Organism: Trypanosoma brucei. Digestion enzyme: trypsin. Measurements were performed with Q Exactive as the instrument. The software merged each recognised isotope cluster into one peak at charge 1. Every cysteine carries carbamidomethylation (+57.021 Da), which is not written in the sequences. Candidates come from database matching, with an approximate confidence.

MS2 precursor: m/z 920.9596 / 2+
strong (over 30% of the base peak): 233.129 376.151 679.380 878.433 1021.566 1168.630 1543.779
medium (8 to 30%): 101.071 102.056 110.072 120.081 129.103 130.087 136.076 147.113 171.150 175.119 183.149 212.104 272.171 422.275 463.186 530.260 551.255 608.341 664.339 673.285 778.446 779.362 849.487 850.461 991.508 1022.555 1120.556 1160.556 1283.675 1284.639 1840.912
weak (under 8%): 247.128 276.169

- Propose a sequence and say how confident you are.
  (pyro)-QVSPYDFTAAVAGEFKK
ID confidence: 0.99

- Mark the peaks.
  376.151 -> int PYD | 679.380 -> y6 | 1168.630 -> y11 | 1021.566 -> y10 | 1543.779 -> y14 | 1283.675 -> y12 | 136.076 -> Imm-Y | 1840.912 -> p | 129.103 -> y1-H2O | 120.081 -> Imm-F | 849.487 -> y8 | 463.186 -> int SPYD | 130.087 -> y1-NH3 | 778.446 -> y7 | 673.285 -> b6 | 147.113 -> y1 | 422.275 -> y3 | 608.341 -> y5 | 102.056 -> Imm-E | 101.071 -> Imm-Q

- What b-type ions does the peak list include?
  b6.

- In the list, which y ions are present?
  y1, y3, y5, y6, y7, y8, y10, y11, y12 and y14.

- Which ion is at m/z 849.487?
  The ion y8 accounts for m/z 849.487: the last 8 residues (AVAGEFKK), charge 1+.

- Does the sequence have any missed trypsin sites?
  1, located after K16.